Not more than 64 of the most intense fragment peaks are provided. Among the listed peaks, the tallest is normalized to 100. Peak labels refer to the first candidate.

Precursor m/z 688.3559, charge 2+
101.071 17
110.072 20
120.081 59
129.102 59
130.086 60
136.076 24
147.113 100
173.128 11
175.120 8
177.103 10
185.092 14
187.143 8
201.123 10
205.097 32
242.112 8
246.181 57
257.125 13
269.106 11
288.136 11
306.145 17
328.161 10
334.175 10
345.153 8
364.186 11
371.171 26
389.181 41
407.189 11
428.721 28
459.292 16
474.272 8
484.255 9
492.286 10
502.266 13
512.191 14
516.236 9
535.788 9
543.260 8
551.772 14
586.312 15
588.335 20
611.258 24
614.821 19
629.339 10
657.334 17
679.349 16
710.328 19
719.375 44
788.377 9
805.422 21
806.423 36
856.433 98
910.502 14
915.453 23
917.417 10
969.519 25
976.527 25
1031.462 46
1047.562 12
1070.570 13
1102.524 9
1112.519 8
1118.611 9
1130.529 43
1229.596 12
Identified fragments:
147.113 y1+ +K
246.181 y2+ +V
459.292 y4+ +NV
588.335 y5+ +E
719.375 y6+ +M
856.433 y7+ +H
428.721 y7++
969.519 y8+ +I
1070.570 y9+ +T
535.788 y9++
586.312 y10++ +T
614.821 y11++ +G
205.097 b2+ +FG
306.145 b3+ +T
407.189 b4+ +T
657.334 b6+ +IH
788.377 b7+ +M
917.417 b8+ +E
1031.462 b9+ +N
516.236 b9++
1130.529 b10+ +V
1229.596 b11+ +V
129.102 y1-H2O+
130.086 y1-NH3+
288.136 b3-H2O+
389.181 b4-H2O+
502.266 b5-H2O+
1112.519 b10-H2O+
177.103 a2+
629.339 a6+
679.349 prec-H2O++
269.106 int. HM
512.191 int. HMEN
110.072 immonium H
120.081 immonium F
Putative peptide: FGTTIHMENVVK
Certainty: 0.99
Alternative assignments: none close
Modified residues: none | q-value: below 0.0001 | From protein: Thioredoxin reductase (trxB, Q1DAY1) | Protein positions: 84-95 | Species: Myxococcus xanthus

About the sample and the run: The sample material stems from Myxococcus xanthus DK 1622. The study asks how PilY1 and four minor pilins contribute to type IVa pilus extension in Myxococcus xanthus. Label-free proteomics was used on whole-cell extracts of cells grown on CTT agar and on pull-downs of tagged PilY1.3 or PilW3 against tagged GFP controls, to find interaction partners within the pilus machine. The sample: strain: DK1622 derivative. Digest: trypsin. Measured on Q Exactive.